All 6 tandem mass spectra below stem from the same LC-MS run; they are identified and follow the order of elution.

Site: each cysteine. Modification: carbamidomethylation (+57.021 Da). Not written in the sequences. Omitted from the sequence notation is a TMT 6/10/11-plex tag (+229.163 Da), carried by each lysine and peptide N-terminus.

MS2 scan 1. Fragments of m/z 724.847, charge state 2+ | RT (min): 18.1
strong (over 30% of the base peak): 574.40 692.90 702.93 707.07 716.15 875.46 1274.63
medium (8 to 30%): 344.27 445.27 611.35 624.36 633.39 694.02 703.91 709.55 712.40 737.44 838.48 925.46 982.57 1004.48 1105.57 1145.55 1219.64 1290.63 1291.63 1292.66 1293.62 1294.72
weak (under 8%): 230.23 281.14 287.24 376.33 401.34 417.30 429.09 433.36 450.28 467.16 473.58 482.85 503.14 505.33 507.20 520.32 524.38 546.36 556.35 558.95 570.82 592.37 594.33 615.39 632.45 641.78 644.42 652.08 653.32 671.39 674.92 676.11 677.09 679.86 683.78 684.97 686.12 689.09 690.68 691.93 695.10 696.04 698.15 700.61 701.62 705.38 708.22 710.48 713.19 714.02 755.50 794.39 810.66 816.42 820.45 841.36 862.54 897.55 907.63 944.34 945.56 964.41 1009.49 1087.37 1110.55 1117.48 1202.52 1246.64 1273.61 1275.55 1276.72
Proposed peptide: NTEYTSGYER
Probability: 99%
Could also be: none close
Monoisotopic mass: 1447.6782 Da
Bonds covered: 9 of 9
Measured neutral mass: 1447.679 Da
Stretches of unproven order: none
Fragment assignments: 524.38 y4 | 611.35 y5 | 712.40 y6 | 875.46 y7 | 1004.48 y8 | 1105.57 y9 | 344.27 b1 | 445.27 b2 | 574.40 b3 | 737.44 b4 | 838.48 b5 | 925.46 b6 | 982.57 b7 | 1145.55 b8 | 1274.63 b9 | 287.24 y2-NH3 | 450.28 y3-NH3 | 594.33 y5-NH3 | 556.35 b3-H2O | 820.45 b5-H2O | 417.30 a2 | 546.36 a3 | 709.55 a4 | 897.55 a6 | 1246.64 a9 | 716.15 p-H2O++ | 1275.55 b9 iso1

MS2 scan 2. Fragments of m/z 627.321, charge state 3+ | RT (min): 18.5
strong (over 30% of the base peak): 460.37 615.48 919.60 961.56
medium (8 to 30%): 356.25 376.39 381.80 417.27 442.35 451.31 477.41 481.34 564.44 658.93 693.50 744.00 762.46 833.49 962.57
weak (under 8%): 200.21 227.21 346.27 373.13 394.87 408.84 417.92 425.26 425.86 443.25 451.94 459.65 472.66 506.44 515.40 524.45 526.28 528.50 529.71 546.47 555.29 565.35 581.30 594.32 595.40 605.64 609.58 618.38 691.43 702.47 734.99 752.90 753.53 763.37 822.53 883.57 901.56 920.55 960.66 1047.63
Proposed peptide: EM[+15.9949]ANAAQPEESTK
Probability: 99%
Could also be: none close
Monoisotopic mass: 1878.9399 Da
Bonds covered: 10 of 12
Measured neutral mass: 1878.941 Da
Stretches of unproven order: E1-M2, A3-N4
Fragment assignments: 376.39 y1 | 477.41 y2 | 564.44 y3 | 693.50 y4 | 822.53 y5 | 919.60 y6 | 460.37 y6++ | 1047.63 y7 | 524.45 y7++ | 595.40 y9++ | 506.44 b2 | 691.43 b4 | 762.46 b5 | 381.80 b5++ | 833.49 b6 | 417.27 b6++ | 961.56 b7 | 481.34 b7++ | 594.32 b9++ | 658.93 b10++ | 702.47 b11++ | 901.56 y6-H2O | 451.31 y6-H2O++ | 515.40 y7-H2O++ | 744.00 b12-H2O++ | 565.35 y3 iso1 | 763.37 b5 iso1 | 920.55 y6 iso1 | 962.57 b7 iso1

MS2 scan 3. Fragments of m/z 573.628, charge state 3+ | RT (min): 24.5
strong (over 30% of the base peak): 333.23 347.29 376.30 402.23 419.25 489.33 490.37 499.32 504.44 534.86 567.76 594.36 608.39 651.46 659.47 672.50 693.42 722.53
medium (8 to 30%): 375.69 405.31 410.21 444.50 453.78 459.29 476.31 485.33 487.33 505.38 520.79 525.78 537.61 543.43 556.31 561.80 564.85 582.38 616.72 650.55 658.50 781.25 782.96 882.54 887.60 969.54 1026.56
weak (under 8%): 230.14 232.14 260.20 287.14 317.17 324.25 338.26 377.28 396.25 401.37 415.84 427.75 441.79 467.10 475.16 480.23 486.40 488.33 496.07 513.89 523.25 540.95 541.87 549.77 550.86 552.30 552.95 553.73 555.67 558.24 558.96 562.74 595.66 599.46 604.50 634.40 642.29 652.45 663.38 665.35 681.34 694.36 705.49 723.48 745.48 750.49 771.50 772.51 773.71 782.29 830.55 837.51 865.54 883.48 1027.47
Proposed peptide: GDGPHGSCAFQK
Probability: 99%
Could also be: none close
Monoisotopic mass: 1717.8612 Da
Bonds covered: 10 of 11
Measured neutral mass: 1717.862 Da
Stretches of unproven order: G1-D2
Fragment assignments: 376.30 y1 | 504.44 y2 | 651.46 y3 | 722.53 y4 | 882.54 y5 | 969.54 y6 | 485.33 y6++ | 1026.56 y7 | 513.89 y7++ | 582.38 y8++ | 659.47 y10++ | 402.23 b2 | 459.29 b3 | 556.31 b4 | 693.42 b5 | 347.29 b5++ | 750.49 b6 | 375.69 b6++ | 837.51 b7 | 419.25 b7++ | 499.32 b8++ | 534.86 b9++ | 608.39 b10++ | 672.50 b11++ | 487.33 y2-NH3 | 634.40 y3-NH3 | 705.49 y4-NH3 | 865.54 y5-NH3 | 476.31 y6-H2O++ | 650.55 y10-H2O++ | 410.21 b7-H2O++ | 525.78 b9-H2O++ | 567.76 p-H2O+++ | 377.28 y1 iso1 | 488.33 y2-NH3 iso1 | 505.38 y2 iso1 | 652.45 y3 iso1 | 694.36 b5 iso1 | 723.48 y4 iso1 | 883.48 y5 iso1 | 1027.47 y7 iso1

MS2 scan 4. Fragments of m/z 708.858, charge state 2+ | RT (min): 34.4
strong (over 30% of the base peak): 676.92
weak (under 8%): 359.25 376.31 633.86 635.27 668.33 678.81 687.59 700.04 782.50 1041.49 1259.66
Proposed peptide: EM[+15.9949]ENYEK
Probability: 90%
Could also be: none close
Monoisotopic mass: 1415.7008 Da
Bonds covered: 3 of 6
Measured neutral mass: 1415.701 Da
Stretches of unproven order: E1-E3, Y5-E6
Fragment assignments: 376.31 y1 | 668.33 y3 | 782.50 y4 | 700.04 p-H2O++

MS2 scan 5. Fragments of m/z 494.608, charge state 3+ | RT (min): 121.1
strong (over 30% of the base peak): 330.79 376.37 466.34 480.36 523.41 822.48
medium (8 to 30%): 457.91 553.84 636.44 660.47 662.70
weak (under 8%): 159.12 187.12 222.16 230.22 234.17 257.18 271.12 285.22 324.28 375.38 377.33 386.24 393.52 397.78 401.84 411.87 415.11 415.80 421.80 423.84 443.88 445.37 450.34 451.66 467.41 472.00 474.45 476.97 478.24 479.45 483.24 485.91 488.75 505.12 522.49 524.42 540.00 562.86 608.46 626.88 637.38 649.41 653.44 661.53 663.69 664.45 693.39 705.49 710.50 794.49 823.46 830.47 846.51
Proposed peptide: GYWWHFK
Probability: 99%
Could also be: none close
Monoisotopic mass: 1480.8021 Da
Bonds covered: 5 of 6
Measured neutral mass: 1480.802 Da
Stretches of unproven order: G1-Y2
Fragment assignments: 376.37 y1 | 523.41 y2 | 660.47 y3 | 330.79 y3++ | 423.84 y4++ | 450.34 b2 | 636.44 b3 | 822.48 b4 | 480.36 b5++ | 553.84 b6++ | 159.12 Imm-W | 377.33 y1 iso1 | 524.42 y2 iso1 | 637.38 b3 iso1 | 661.53 y3 iso1 | 823.46 b4 iso1

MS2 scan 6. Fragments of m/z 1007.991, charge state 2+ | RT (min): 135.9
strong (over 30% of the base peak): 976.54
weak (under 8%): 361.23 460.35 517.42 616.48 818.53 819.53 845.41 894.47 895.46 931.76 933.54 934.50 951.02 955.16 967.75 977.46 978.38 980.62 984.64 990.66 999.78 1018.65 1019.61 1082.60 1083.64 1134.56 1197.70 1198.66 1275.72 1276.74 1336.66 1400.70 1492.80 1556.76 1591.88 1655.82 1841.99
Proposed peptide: MVGVSDDVNEYAM[+15.9949]ALR
Probability: 90%
Could also be: none close
Monoisotopic mass: 2013.9703 Da
Bonds covered: 6 of 15
Measured neutral mass: 2013.967 Da
Stretches of unproven order: M1-V2, S5-D6, V8-E10, Y11-R16
Fragment assignments: 1197.70 y10 | 460.35 b2 | 517.42 b3 | 616.48 b4 | 818.53 b6 | 933.54 b7 | 1275.72 b10 | 1492.80 b12-NH3 | 819.53 b6 iso1 | 934.50 b7 iso1

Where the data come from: Derived from Homo sapiens. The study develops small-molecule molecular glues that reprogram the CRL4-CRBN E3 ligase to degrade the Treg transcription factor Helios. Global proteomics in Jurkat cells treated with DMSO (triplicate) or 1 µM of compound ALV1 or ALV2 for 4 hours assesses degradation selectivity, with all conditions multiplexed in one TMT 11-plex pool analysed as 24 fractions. The sample: run type: fraction series; strain: Jurkat; material: cells; health: T-cell acute lymphoblastic leukemia cell line; time: 4 hours; tmt channels: vehicle (DMSO) x3, ALV1 1 µM, ALV2 1 µM; fraction: 16. Enzyme: trypsin. For these measurements the instrument was Orbitrap Fusion Lumos and fragmentation was done by CID. Expect fragment mass errors of up to 0.5 m/z.